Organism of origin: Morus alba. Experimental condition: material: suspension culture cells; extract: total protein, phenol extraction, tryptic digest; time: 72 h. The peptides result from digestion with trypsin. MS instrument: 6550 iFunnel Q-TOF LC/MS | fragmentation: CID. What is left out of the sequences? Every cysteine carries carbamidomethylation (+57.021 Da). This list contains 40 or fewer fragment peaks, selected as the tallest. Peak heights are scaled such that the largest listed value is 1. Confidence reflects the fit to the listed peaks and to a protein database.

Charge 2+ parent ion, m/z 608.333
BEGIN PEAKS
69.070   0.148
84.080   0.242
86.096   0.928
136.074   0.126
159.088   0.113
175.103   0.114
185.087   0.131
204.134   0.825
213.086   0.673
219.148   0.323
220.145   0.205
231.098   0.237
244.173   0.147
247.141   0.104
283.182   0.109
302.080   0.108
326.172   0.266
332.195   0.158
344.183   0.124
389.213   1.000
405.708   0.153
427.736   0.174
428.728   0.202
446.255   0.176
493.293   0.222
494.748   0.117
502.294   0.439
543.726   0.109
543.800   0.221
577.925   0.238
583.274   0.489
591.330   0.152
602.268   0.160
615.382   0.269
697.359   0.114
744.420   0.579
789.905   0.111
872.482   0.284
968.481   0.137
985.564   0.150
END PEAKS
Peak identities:
389.213	y4
86.096	immonium L/I
204.134	y2
213.086	b2-H2O
744.420	y7
583.274	b5-H2O
502.294	y5
872.482	y8
615.382	y6
326.172	b3-H2O
84.080	immonium K-NH3
231.098	b2
493.293	y9++
543.800	y10++
427.736	y8-H2O++
332.195	y3
985.564	y9
344.183	b3
Likeliest peptide: ETLQEIIGQGK
Match probability: 99%
Calculated monoisotopic mass: 1214.6507 Da
Share of listed intensity explained: 69%
Backbone bonds with an ion: 9 of 10
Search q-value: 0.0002
Source protein: ATP synthase subunit O (L484_012522, W9QMG5)
Precursor neutral mass: 1214.651 Da
Order taken from the database: G10-K11